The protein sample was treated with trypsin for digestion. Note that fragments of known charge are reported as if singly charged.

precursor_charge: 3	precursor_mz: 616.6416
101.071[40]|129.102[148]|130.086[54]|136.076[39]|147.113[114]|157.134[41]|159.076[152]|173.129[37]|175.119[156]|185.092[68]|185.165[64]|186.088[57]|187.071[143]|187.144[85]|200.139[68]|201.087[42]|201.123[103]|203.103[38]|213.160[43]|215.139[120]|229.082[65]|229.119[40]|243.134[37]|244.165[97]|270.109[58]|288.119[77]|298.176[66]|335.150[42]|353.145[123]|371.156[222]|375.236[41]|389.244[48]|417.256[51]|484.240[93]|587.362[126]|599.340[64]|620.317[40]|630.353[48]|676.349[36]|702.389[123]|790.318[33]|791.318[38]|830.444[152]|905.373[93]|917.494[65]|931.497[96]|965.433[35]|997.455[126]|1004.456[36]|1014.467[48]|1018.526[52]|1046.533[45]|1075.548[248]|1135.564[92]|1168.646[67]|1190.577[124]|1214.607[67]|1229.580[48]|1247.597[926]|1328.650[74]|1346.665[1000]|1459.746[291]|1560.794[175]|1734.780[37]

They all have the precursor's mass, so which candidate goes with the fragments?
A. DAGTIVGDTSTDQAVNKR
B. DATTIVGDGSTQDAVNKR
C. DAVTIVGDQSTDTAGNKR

B, namely DATTIVGDGSTQDAVNKR. Ion types: b and y; matched: 7 for A, 15 for B and 4 for C.

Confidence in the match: 99%
Peak annotations: immonium Q at 101.07 | a2+ at 159.08 | y1+ at 175.12 | TT-H2O internal at 185.09 | IV-CO internal at 185.17 | b2+ at 187.07 | TI-CO internal at 187.14 | TT internal at 203.10 | IV internal at 213.16 | TI internal at 215.14 | b3-H2O+ at 270.11 | b3+ at 288.12 | b4-H2O+ at 371.16 | y3+ at 417.26 | b5-H2O+ at 484.24 | y5+ at 587.36 | y6+ at 702.39 | y7+ at 830.44 | y8+ at 931.50 | y9+ at 1018.53 | y10+ at 1075.55 | y11+ at 1190.58 | y12-H2O+ at 1229.58 | y12+ at 1247.60 | y13-H2O+ at 1328.65 | y13+ at 1346.67 | y14+ at 1459.75 | y15+ at 1560.79